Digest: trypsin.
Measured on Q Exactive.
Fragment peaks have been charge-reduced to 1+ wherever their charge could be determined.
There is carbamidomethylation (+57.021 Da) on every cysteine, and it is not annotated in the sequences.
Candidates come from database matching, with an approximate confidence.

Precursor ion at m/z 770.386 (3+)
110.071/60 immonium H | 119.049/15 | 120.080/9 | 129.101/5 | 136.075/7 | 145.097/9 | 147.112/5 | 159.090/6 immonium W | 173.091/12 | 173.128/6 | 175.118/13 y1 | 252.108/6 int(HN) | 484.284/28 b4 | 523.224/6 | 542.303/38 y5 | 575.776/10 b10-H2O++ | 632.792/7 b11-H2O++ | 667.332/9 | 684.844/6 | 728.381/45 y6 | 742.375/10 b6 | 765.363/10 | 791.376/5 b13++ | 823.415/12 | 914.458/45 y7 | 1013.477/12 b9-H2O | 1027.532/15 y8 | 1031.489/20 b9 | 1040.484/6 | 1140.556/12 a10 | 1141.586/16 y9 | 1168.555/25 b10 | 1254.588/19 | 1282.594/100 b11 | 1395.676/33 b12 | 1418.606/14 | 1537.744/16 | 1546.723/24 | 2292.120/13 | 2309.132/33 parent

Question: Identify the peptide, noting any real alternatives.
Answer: RIVDEETSTHNIWWGPVNR (confidence 99%)

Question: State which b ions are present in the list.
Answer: b4, b6, b9, b10, b11, b12 and b13.

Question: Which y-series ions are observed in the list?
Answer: y1, y5, y6, y7, y8 and y9.